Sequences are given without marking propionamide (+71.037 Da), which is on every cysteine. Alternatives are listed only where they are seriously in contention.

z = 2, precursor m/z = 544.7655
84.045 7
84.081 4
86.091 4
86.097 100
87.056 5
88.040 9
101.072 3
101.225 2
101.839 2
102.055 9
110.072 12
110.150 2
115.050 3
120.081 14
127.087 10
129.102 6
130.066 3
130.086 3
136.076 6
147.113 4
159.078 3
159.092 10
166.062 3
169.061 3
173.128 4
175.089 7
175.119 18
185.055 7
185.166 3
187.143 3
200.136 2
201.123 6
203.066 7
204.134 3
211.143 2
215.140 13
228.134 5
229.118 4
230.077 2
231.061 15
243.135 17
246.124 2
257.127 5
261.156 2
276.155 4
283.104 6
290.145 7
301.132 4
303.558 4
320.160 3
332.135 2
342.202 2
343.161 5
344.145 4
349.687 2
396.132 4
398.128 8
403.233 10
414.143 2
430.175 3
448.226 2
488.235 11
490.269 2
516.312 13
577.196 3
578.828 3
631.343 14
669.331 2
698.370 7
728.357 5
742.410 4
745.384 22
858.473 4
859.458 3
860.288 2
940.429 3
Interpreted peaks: y1 = 175.119, y2 = 290.145, y3 = 403.233, y4 = 516.312, y5 = 631.343, y6 = 745.384, y7 = 858.473, b2 = 231.061, b3 = 344.145, y6-NH3 = 728.357, a1 = 88.040, a2 = 203.066, internal DL-CO = 201.123, internal LN = 228.134, internal DL = 229.118, internal ND = 230.077, internal DLI = 342.202, internal DLN = 343.161, L/I immonium = 86.097, N immonium = 87.056
Assignment: DDLNDLIDR (confidence 0.99)
Formula: C44H73N13O19
Calculated monoisotopic mass: 1087.5146 Da
Explained intensity: 49%
Backbone bonds with an ion: 7 of 8
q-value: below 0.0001
Protein's organism: Bos taurus
Neutral mass: 1087.516 Da
Order taken from the database: none

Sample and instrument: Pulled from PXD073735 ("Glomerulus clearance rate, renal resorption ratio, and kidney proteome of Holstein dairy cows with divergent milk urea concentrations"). Species: Bos taurus. Proteolytic enzyme: trypsin. The instrument was Q Exactive HF.